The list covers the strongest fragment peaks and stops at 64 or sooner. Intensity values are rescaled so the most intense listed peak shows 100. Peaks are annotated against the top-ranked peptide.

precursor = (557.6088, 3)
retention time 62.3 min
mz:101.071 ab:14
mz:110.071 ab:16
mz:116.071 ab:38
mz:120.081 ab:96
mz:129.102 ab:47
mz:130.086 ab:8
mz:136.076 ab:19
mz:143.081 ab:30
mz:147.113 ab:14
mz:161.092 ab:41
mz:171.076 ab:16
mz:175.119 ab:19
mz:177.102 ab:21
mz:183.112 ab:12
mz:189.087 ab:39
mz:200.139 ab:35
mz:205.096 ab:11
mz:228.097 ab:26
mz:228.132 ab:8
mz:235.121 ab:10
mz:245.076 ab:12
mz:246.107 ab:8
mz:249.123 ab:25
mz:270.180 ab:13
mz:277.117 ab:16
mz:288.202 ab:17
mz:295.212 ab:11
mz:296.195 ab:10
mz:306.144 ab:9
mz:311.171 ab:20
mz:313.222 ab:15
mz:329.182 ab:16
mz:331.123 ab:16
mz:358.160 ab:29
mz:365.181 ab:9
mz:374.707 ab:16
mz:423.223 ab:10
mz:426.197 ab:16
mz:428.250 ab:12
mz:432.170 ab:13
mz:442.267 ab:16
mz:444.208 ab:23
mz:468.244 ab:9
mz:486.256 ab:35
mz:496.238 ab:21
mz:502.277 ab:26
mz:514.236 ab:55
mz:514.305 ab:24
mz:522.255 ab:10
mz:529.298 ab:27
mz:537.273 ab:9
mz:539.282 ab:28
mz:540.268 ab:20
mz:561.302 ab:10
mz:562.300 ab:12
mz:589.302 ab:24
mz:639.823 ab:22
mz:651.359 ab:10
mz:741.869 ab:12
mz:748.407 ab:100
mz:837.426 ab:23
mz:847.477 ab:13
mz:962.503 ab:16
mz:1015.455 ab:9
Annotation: Q immonium = 101.071, H immonium = 110.071, F immonium = 120.081, a2 = 161.092, b2-H2O = 171.076, y1 = 175.119, b2 = 189.087, b3-H2O = 228.097, b3 = 246.107, y2 = 288.202, internal TGF = 306.144, internal SQD = 331.123, y6++ = 374.707, internal TSQD = 432.170, y9-NH3++ = 537.273, y10++ = 589.302, y11++ = 639.823, y5 = 651.359, y13++ = 741.869, y6 = 748.407, y7 = 847.477, y8 = 962.503
Interpretation: STGFTSQDVPHPELR
Estimated confidence: near certain
Modifications: none; Chemical formula: C72H111N21O25; Monoisotopic mass: 1669.8060 Da; Precursor error: -0.9 ppm; Intensity explained: 40%; Cleavages seen: 10 of 14; Protein's organism: Marchantia polymorpha; Measured neutral mass: 1669.805 Da

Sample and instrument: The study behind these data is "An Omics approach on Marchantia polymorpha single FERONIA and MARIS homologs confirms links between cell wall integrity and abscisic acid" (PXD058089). Sampled organism(s): Marchantia polymorpha. The protease here was trypsin. MS instrument: Q Exactive Plus | fragmentation: HCD.